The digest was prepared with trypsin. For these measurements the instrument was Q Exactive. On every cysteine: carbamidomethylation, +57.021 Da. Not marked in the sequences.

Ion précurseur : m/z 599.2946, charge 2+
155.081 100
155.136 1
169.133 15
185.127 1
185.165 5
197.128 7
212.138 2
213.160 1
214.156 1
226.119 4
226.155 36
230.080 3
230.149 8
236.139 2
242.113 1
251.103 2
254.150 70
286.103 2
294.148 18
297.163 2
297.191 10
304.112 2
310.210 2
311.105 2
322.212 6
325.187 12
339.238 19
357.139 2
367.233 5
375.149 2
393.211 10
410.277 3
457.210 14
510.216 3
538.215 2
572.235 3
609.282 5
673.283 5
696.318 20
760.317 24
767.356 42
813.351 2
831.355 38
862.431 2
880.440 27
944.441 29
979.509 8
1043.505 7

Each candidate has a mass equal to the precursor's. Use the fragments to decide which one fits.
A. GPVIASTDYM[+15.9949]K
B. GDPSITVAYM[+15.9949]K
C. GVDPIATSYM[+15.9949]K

Final answer: A, GPVIASTDYM[+15.9949]K.

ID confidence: very strong, 99%
Assignments:
b2+: 155.081
internal PV-CO: 169.133
internal IA: 185.127
internal VI-CO: 185.165
internal PV: 197.128
internal VI: 213.160
a3+: 226.155
y2-CH4SO+: 230.149
b3-H2O+: 236.139
b3+: 254.150
internal STD-H2O: 286.103
y2+: 294.148
internal STD: 304.112
internal PVI: 310.210
internal YM[+15.9949]: 311.105
a4+: 339.238
b4+: 367.233
internal ASTD: 375.149
y3-CH4SO+: 393.211
y3+: 457.210
y4+: 572.235
y5+: 673.283
y6-CH4SO+: 696.318
y6+: 760.317
y7-CH4SO+: 767.356
y7-H2O+: 813.351
y7+: 831.355
y8-CH4SO+: 880.440
y8+: 944.441
y9-CH4SO+: 979.509
y9+: 1043.505